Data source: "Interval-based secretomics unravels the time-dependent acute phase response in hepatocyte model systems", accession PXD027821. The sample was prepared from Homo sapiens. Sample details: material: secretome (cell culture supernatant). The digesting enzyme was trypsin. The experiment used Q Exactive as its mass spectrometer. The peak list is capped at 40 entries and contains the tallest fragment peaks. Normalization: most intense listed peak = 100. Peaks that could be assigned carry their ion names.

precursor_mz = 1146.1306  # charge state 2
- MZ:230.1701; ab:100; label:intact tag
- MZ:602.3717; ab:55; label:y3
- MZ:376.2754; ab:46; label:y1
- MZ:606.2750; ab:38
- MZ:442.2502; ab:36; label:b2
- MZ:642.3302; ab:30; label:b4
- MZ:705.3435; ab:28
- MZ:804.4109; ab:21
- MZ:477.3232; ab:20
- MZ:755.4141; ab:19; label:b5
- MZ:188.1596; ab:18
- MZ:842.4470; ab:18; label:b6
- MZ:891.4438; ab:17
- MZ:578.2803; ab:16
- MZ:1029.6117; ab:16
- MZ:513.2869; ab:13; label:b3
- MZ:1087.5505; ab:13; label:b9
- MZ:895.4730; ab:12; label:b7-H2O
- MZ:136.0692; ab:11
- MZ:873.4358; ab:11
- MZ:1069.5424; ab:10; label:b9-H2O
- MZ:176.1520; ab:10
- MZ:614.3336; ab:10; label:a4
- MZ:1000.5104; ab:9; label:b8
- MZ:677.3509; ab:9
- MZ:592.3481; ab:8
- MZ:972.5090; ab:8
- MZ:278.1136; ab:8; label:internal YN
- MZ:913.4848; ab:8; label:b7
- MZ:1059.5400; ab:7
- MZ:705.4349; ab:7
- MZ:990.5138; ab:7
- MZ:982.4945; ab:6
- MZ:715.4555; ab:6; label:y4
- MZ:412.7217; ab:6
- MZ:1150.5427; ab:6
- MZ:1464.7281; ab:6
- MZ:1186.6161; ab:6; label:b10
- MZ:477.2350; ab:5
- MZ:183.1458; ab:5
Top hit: (tmt)-PDAELSASSVYNLLPEK(tmt)
Reliability: high
Modified residues: a TMT 6/10/11-plex tag on the N-terminus and a TMT 6/10/11-plex tag on K17
Chemical formula: C97[13C]8H169N21[15N]2O33
Calculated monoisotopic mass: 2290.2462 Da
Precursor error: +0.2 ppm
Matched intensity: 58%
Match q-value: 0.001
Precursor neutral mass: 2290.247 Da